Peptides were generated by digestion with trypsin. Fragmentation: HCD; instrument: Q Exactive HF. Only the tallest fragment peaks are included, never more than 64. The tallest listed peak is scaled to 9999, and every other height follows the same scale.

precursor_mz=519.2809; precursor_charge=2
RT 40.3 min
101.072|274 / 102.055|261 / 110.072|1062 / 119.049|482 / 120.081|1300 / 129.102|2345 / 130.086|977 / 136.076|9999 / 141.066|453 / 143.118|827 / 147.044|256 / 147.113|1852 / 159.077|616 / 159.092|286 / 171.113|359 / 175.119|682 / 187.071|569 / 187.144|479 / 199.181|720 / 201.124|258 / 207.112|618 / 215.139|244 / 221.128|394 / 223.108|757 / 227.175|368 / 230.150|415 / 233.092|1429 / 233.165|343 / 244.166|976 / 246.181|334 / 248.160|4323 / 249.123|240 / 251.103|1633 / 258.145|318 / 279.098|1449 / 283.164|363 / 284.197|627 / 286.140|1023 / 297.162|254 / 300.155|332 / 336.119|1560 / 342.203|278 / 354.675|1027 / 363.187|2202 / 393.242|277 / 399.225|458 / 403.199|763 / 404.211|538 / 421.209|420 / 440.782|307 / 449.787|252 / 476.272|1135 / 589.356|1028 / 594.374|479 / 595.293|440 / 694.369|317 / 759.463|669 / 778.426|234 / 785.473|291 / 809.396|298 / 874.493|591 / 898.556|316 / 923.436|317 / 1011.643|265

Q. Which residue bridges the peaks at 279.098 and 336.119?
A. That is a gap of 57.021, so it matches glycine (G) (residue mass 57.021).

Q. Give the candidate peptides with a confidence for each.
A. YDGIILN[Deamidated]TK
Posterior probability: 0.99
Other contenders: none in contention

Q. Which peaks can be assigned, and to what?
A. y1 = 147.113 | y2 = 248.160 | y3 = 363.187 | y4 = 476.272 | y5 = 589.356 | y7 = 759.463 | y8 = 874.493 | b2 = 279.098 | b3 = 336.119 | y1-H2O = 129.102 | y1-NH3 = 130.086 | y2-H2O = 230.150 | a2 = 251.103 | GI-CO internal = 143.118 | GI internal = 171.113 | II-CO internal = 199.181 | II internal = 227.175 | GII internal = 284.197 | DGI internal = 286.140 | ILN[Deamidated] internal = 342.203 | DGII internal = 399.225 | immonium Y = 136.076